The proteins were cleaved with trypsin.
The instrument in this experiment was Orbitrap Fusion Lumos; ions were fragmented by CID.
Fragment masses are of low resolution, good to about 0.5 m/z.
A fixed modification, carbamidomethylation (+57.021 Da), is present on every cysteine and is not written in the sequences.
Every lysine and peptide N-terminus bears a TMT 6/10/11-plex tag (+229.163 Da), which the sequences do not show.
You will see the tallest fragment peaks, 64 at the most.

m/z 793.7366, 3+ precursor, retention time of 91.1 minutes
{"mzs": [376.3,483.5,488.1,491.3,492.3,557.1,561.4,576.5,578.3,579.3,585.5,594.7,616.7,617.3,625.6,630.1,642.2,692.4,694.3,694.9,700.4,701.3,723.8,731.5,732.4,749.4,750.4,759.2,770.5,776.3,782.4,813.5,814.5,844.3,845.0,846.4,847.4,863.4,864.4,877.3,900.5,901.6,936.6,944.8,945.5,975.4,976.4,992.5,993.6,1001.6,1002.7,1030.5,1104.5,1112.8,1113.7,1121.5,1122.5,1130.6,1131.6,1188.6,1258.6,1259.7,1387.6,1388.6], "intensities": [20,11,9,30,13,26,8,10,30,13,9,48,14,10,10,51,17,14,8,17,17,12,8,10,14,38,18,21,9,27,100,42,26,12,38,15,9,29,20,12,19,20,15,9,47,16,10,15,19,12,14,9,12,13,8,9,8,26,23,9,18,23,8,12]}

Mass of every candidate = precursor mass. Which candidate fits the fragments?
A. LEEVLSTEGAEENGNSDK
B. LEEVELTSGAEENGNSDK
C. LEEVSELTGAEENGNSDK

Answer: A

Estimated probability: 99%
Fragment ions:
y1 376.3
y2 491.3
y3 578.3
y3 isotope 579.3
b9-H2O++ 585.5
b9++ 594.7
y10++ 625.6
b10++ 630.1
y4 692.4
b11++ 694.3
b4 700.4
y12-H2O++ or y5-H2O 731.5
y5-NH3 732.4
y5 749.4
y5 isotope 750.4
b12++ 759.2
b5 813.5
b5 isotope 814.5
b14++ 844.3
y6-NH3 846.4
y6-NH3 isotope 847.4
y6 863.4
y6 isotope 864.4
b6 900.5
b15++ 901.6
y7-NH3 975.4
y7-NH3 isotope 976.4
y7 992.5
b17-H2O++ 993.6
b7 1001.6
b17++ 1002.7
y8-NH3 1104.5
y8 1121.5
b8 1130.6
b8 isotope 1131.6
b10 1258.6
b11 1387.6